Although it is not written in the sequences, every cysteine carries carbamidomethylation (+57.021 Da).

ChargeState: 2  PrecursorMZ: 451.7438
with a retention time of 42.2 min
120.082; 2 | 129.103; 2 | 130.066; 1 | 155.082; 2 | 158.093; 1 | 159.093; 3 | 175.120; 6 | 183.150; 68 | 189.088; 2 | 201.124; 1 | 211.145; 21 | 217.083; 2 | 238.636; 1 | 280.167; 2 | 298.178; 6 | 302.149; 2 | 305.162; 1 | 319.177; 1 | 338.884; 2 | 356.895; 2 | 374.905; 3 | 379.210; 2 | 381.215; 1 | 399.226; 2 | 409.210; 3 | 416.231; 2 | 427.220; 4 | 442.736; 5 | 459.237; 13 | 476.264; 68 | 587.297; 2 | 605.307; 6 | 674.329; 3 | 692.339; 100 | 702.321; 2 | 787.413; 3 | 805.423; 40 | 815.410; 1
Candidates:
1. PLSEPGFR	almost certain, 99%
PTMs: none | Monoisotopic mass: 901.4658 Da | Species: Homo sapiens | Precursor neutral mass: 901.473 Da
Fragment annotation: imm. F = 120.082 | int(PG) = 155.082 | y1-NH3 = 158.093 | y1 = 175.120 | a2 = 183.150 | int(SE-CO) = 189.088 | int(LS) = 201.124 | b2 = 211.145 | int(SE) = 217.083 | y4^2 = 238.636 | b3-H2O = 280.167 | b3 = 298.178 | int(PGF) = 302.149 | y2-NH3 = 305.162 | y3 = 379.210 | a4 = 399.226 | b4-H2O = 409.210 | b4 = 427.220 | prec-H2O^2 = 442.736 | y4-NH3 = 459.237 | y4 = 476.264 | y5-H2O = 587.297 | y5 = 605.307 | y6-H2O = 674.329 | y6 = 692.339 | y7-H2O = 787.413 | y7 = 805.423

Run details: Sample: Homo sapiens. Fragmentation: HCD.